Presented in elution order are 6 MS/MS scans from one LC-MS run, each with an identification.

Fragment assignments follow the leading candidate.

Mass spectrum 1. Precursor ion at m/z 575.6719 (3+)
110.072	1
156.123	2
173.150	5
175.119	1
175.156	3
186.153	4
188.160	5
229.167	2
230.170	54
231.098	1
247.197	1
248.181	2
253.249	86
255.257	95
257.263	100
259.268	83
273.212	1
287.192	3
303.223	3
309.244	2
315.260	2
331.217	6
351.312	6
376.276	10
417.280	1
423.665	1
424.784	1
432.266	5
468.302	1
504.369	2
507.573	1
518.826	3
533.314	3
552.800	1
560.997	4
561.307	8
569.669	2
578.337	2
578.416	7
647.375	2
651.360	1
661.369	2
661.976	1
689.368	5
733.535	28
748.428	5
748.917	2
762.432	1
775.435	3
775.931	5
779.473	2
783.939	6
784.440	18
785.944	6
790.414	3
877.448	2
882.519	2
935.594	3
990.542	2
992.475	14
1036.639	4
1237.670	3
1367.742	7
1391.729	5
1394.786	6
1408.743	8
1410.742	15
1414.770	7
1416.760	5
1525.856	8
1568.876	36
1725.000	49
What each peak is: 376.276 (y(1)) | 733.535 (y(2)) | 424.784 (y(3)²⁺) | 935.594 (y(4)) | 468.302 (y(4)²⁺) | 1036.639 (y(5)) | 518.826 (y(5)²⁺) | 647.375 (y(7)²⁺) | 1394.786 (y(8)) | 331.217 (b(1)) | 432.266 (b(2)) | 561.307 (b(3)) | 689.368 (b(4)) | 790.414 (b(5)) | 877.448 (b(6)) | 992.475 (b(7)) | 303.223 (a(1)) | 533.314 (a(3)) | 661.369 (a(4)) | 569.669 (prec-H2O³⁺) | 1725.000 (prec) | 230.170 (whole tag)
Possible peptides:
1) [TMT6plex]-TTEQTSDK[TMT6plex]K[TMT6plex], 90%
Modifications: a TMT 6/10/11-plex tag on the N-terminus, a TMT 6/10/11-plex tag on K8 and a TMT 6/10/11-plex tag on K9; Protein match: Uncharacterized protein (KIW84_042216, A0A9D5ASS7); Species: Pisum sativum

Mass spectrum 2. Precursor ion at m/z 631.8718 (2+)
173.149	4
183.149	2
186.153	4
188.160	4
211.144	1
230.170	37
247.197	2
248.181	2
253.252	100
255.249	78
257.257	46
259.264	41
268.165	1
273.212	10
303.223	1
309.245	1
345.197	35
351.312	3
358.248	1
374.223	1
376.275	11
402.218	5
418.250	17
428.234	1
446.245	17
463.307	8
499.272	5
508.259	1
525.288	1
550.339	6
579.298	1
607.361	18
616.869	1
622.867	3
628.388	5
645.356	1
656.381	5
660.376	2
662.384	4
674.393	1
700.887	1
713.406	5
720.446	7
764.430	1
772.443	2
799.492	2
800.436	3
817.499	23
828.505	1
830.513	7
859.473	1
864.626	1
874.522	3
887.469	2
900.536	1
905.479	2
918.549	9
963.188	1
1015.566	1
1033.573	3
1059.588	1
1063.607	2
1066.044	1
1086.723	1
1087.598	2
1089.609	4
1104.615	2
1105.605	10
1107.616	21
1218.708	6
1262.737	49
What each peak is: 376.275 (y(1)) | 463.307 (y(2)) | 550.339 (y(3)) | 607.361 (y(4)) | 720.446 (y(5)) | 817.499 (y(6)) | 918.549 (y(7)) | 345.197 (b(1)) | 446.245 (b(2)) | 656.381 (b(4)) | 713.406 (b(5)) | 800.436 (b(6)) | 887.469 (b(7)) | 799.492 (y(6)-H2O) | 900.536 (y(7)-H2O) | 428.234 (b(2)-H2O) | 525.288 (b(3)-H2O) | 418.250 (a(2)) | 628.388 (a(4)) | 772.443 (a(6)) | 859.473 (a(7)) | 622.867 (prec-H2O²⁺) | 1262.737 (prec) | 268.165 (internal PLG) | 230.170 (whole tag)
Possible peptides:
1) [TMT6plex]-DTPLGSSK[TMT6plex], 99%
Modifications: a TMT 6/10/11-plex tag on the N-terminus and a TMT 6/10/11-plex tag on K8; Protein match: Pectin acetylesterase (KIW84_043262, A0A9D4XHF5); Species: Pisum sativum

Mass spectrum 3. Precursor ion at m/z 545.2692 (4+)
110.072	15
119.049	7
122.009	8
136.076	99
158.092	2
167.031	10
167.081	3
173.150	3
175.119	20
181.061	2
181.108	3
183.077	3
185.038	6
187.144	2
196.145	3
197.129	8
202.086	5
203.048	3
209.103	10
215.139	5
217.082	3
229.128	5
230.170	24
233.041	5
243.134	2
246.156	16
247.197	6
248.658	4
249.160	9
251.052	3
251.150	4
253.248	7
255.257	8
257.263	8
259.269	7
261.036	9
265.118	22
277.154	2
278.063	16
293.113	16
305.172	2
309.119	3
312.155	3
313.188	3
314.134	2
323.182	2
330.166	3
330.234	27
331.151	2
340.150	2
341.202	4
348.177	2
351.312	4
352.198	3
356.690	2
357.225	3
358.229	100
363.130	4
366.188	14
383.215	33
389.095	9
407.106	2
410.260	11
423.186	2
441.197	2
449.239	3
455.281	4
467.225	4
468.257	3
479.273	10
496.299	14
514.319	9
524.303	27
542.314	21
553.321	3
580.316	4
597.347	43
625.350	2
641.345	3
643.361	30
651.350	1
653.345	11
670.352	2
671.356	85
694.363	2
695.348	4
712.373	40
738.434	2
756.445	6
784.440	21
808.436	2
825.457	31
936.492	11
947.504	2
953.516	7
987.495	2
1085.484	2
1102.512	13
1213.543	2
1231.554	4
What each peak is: 175.119 (y(1)) | 246.156 (y(2)) | 383.215 (y(3)) | 496.299 (y(4)) | 597.347 (y(5)) | 712.373 (y(6)) | 356.690 (y(6)²⁺) | 825.457 (y(7)) | 953.516 (y(8)) | 1102.512 (y(9)) | 1231.554 (y(10)) | 358.229 (b(1)) | 455.281 (b(2)) | 542.314 (b(3)) | 671.356 (b(4)) | 784.440 (b(5)) | 947.504 (b(6)) | 158.092 (y(1)-NH3) | 229.128 (y(2)-NH3) | 366.188 (y(3)-NH3) | 479.273 (y(4)-NH3) | 580.316 (y(5)-NH3) | 694.363 (y(6)-H2O) | 695.348 (y(6)-NH3) | 348.177 (y(6)-NH3²⁺) | 808.436 (y(7)-NH3) | 936.492 (y(8)-NH3) | 468.257 (y(8)-H2O²⁺) | 1085.484 (y(9)-NH3) | 1213.543 (y(10)-H2O) | 524.303 (b(3)-H2O) | 653.345 (b(4)-H2O) | 330.234 (a(1)) | 514.319 (a(3)) | 643.361 (a(4)) | 756.445 (a(5)) | 181.108 (internal HA-CO) | 187.144 (internal TI-CO) | 197.129 (internal TI-H2O) | 209.103 (internal HA) | 215.139 (internal TI) | 217.082 (internal SE) | 243.134 (internal EL) | 249.160 (internal LY-CO) | 251.150 (internal IH) | 265.118 (internal YE-CO) | 277.154 (internal LY) | 278.063 (internal C[+45.9877]Q) | 293.113 (internal YE) | 312.155 (internal SEL-H2O) | 314.134 (internal PSE) | 330.166 (internal SEL) | 352.198 (internal TIH) | 389.095 (internal EC[+45.9877]Q-H2O) | 407.106 (internal EC[+45.9877]Q) | 467.225 (internal DTIH) | 110.072 (imm H) | 136.076 (imm Y) | 230.170 (whole tag)
Possible peptides:
1) [+229.1629]-QPSELYEC[+45.9877]QLDTIHAR, 90%

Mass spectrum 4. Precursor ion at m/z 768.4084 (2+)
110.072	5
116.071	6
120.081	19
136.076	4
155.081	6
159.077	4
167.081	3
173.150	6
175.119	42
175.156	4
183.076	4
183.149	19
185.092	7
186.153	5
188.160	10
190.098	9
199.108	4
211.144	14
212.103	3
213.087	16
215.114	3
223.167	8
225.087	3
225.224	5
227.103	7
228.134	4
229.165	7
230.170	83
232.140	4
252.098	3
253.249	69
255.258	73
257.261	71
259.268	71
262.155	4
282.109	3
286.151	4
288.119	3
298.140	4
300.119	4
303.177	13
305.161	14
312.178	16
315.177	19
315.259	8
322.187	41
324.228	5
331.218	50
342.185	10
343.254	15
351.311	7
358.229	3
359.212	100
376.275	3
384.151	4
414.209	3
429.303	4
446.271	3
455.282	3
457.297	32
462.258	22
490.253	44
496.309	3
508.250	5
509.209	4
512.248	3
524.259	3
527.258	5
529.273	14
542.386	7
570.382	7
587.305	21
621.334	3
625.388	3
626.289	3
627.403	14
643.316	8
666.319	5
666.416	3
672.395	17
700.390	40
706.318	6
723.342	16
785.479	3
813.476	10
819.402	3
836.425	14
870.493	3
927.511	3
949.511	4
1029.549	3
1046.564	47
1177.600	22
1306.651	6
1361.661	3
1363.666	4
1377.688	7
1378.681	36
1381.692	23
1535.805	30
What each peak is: 175.119 (y(1)) | 322.187 (y(2)) | 508.250 (y(4)) | 666.319 (y(6)) | 723.342 (y(7)) | 836.425 (y(8)) | 949.511 (y(9)) | 1046.564 (y(10)) | 1177.600 (y(11)) | 359.212 (b(1)) | 490.253 (b(2)) | 587.305 (b(3)) | 700.390 (b(4)) | 813.476 (b(5)) | 870.493 (b(6)) | 927.511 (b(7)) | 305.161 (y(2)-NH3) | 706.318 (y(7)-NH3) | 819.402 (y(8)-NH3) | 331.218 (a(1)) | 462.258 (a(2)) | 672.395 (a(4)) | 785.479 (a(5)) | 1535.805 (prec) | 228.134 (internal IGG) | 288.119 (internal TGE) | 324.228 (internal PII) | 342.185 (internal MPI) | 120.081 (imm F) | 230.170 (whole tag)
Possible peptides:
1) [TMT6plex]-EMPIIGGTGEFR, 99%
Modifications: a TMT 6/10/11-plex tag on the N-terminus; Protein match: Dirigent protein (KIW84_032295, A0A9D4XSX2); Species: Pisum sativum

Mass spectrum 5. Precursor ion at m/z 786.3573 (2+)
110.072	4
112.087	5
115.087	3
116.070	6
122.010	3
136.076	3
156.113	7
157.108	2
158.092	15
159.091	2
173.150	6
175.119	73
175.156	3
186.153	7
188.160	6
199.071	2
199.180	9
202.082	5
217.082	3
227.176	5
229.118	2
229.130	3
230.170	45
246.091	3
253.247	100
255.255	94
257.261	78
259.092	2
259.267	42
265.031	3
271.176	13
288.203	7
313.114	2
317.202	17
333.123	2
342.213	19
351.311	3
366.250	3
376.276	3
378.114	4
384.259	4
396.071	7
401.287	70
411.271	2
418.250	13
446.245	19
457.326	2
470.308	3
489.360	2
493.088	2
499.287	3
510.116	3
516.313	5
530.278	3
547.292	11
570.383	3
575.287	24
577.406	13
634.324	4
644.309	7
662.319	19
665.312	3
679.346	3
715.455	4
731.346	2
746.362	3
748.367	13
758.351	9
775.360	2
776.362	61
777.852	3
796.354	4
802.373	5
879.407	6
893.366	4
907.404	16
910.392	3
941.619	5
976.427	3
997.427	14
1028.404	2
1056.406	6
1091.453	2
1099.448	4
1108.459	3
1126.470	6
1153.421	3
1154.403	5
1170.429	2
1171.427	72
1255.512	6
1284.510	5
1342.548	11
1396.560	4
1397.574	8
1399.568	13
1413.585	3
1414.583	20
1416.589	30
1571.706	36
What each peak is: 175.119 (y(1)) | 288.203 (y(2)) | 401.287 (y(3)) | 516.313 (y(4)) | 665.312 (y(5)) | 796.354 (y(6)) | 910.392 (y(7)) | 997.427 (y(8)) | 1126.470 (y(9)) | 1255.512 (y(10)) | 317.202 (b(1)) | 446.245 (b(2)) | 575.287 (b(3)) | 662.319 (b(4)) | 776.362 (b(5)) | 907.404 (b(6)) | 1056.406 (b(7)) | 1171.427 (b(8)) | 1284.510 (b(9)) | 157.108 (y(1)-H2O) | 158.092 (y(1)-NH3) | 271.176 (y(2)-NH3) | 384.259 (y(3)-NH3) | 499.287 (y(4)-NH3) | 893.366 (y(7)-NH3) | 1108.459 (y(9)-H2O) | 644.309 (b(4)-H2O) | 758.351 (b(5)-H2O) | 1153.421 (b(8)-H2O) | 1154.403 (b(8)-NH3) | 418.250 (a(2)) | 547.292 (a(3)) | 634.324 (a(4)) | 748.367 (a(5)) | 879.407 (a(6)) | 1028.404 (a(7)) | 1571.706 (prec) | 199.071 (internal ES-H2O) | 199.180 (internal LL-CO) | 202.082 (internal SN) | 217.082 (internal ES) | 227.176 (internal LL) | 229.118 (internal DL) | 246.091 (internal NM) | 259.092 (internal EE) | 265.031 (internal C[+45.9877]D) | 333.123 (internal SNM) | 378.114 (internal C[+45.9877]DL) | 396.071 (internal MC[+45.9877]D) | 510.116 (internal NMC[+45.9877]D) | 112.087 (imm R-NH3) | 230.170 (whole tag)
Possible peptides:
1) [+229.1629]-SEESNMC[+45.9877]DLLR, 90%

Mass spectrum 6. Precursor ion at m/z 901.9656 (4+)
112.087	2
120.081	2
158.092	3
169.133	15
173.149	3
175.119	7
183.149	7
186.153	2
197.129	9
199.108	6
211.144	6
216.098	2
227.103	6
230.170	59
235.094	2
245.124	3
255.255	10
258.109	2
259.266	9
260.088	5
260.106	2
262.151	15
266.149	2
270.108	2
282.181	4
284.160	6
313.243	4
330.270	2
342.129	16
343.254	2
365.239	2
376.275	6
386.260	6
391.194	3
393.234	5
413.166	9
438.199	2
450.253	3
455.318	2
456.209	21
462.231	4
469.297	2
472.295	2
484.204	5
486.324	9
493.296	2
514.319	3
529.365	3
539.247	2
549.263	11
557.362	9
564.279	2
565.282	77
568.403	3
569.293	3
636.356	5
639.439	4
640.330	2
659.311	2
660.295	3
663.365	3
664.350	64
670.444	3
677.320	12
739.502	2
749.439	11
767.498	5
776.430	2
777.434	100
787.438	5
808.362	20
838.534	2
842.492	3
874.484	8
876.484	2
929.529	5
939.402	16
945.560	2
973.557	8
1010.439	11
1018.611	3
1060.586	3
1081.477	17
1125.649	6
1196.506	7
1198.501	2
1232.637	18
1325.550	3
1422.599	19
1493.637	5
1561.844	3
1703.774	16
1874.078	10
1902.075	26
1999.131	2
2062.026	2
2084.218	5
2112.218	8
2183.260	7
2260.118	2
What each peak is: 175.119 (y(1)) | 262.151 (y(2)) | 391.194 (y(3)) | 462.231 (y(4)) | 549.263 (y(5)) | 677.320 (y(6)) | 808.362 (y(7)) | 939.402 (y(8)) | 1010.439 (y(9)) | 1081.477 (y(10)) | 1196.506 (y(11)) | 1325.550 (y(12)) | 1422.599 (y(13)) | 1493.637 (y(14)) | 1703.774 (y(16)) | 2260.118 (y(19)) | 393.234 (b(1)) | 450.253 (b(2)) | 565.282 (b(3)) | 664.350 (b(4)) | 777.434 (b(5)) | 874.484 (b(6)) | 973.557 (b(7)) | 1060.586 (b(8)) | 1232.637 (b(10)) | 1902.075 (b(14)) | 1999.131 (b(15)) | 2112.218 (b(16)) | 2183.260 (b(17)) | 158.092 (y(1)-NH3) | 245.124 (y(2)-NH3) | 659.311 (y(6)-H2O) | 660.295 (y(6)-NH3) | 365.239 (a(1)) | 636.356 (a(4)) | 749.439 (a(5)) | 945.560 (a(7)) | 1874.078 (a(14)) | 2084.218 (a(16)) | 169.133 (internal PV-CO) | 183.149 (internal LP-CO) | 197.129 (internal PV) | 199.108 (internal PE-CO) | 211.144 (internal LP) | 216.098 (internal QS) | 227.103 (internal PE) | 258.109 (internal DAA) | 260.088 (internal SGD) | 260.106 (internal MQ) | 266.149 (internal PVS-H2O) | 282.181 (internal PIA) | 284.160 (internal PVS) | 342.129 (internal PED) | 413.166 (internal APED) | 455.318 (internal K[TMT6plex]P) | 456.209 (internal PVSGD) | 484.204 (internal PEDAA) | 486.324 (internal QK[TMT6plex]) | 557.362 (internal AQK[TMT6plex]) | 568.403 (internal K[TMT6plex]PI) | 569.293 (internal PVSGDL) | 639.439 (internal K[TMT6plex]PIA) | 670.444 (internal LAQK[TMT6plex]) | 112.087 (imm R-NH3) | 230.170 (whole tag)
Possible peptides:
1) [TMT6plex]-YGDVLPVSGDLAQK[TMT6plex]PIAPEDAAMMQSAESR, 99%
Modifications: a TMT 6/10/11-plex tag on the N-terminus and a TMT 6/10/11-plex tag on K14; Protein match: SMP domain-containing protein (KIW84_065611, A0A9D4WDI4); Species: Pisum sativum

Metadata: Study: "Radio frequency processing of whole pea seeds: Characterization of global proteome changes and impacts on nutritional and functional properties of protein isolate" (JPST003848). The material is from Lathyrus oleraceus subsp. oleraceus. Experimental condition: material: seed protein isolate. Cleaved with trypsin. What were the spectra measured on? Q Exactive.